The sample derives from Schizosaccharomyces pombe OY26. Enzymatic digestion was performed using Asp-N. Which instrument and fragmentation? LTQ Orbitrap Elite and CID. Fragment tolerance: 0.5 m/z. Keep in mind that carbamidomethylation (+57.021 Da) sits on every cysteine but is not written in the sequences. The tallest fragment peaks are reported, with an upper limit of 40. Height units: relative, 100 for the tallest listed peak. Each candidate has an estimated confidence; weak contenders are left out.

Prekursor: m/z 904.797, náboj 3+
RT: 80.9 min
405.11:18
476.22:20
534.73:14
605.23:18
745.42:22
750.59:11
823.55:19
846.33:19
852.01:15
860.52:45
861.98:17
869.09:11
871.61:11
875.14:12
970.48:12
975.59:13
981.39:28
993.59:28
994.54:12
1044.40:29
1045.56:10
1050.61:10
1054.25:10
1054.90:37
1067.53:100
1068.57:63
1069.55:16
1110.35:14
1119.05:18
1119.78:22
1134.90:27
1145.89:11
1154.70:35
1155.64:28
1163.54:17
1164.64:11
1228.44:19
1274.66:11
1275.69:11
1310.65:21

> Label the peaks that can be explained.
405.11 = b3; 476.22 = b4; 605.23 = b5; 745.42 = y7; 823.55 = b14++; 846.33 = b22+++; 860.52 = y16++; 861.98 = y23+++; 875.14 = b23+++; 970.48 = y9; 975.59 = b17-H2O++ or b8-H2O; 981.39 = y18++; 993.59 = b8; 994.54 = b8 isotope; 1050.61 = y10-NH3; 1054.90 = y19++; 1067.53 = y10; 1068.57 = y10 isotope; 1119.05 = y20++; 1134.90 = b19++; 1154.70 = y21++; 1163.54 = b20++; 1228.44 = y22++; 1274.66 = b11; 1275.69 = b11 isotope; 1310.65 = y12

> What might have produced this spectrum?
1. [+42.0106]-SQFAEFKLPAIKNEPPKHYGPNSA - confident, 99%

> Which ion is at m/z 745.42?
The peak at m/z 745.42 is assigned to y7, which represents the last 7 residues (HYGPNSA), charge 1+.

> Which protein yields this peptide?
Probable delta-1-pyrroline-5-carboxylate dehydrogenase (SPBC24C6.04, O74766), residues 2 to 25.

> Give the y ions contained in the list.
y7, y9, y10, y12, y16, y18, y19, y20, y21, y22 and y23.

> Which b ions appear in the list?
b3, b4, b5, b8, b11, b14, b19, b20, b22 and b23.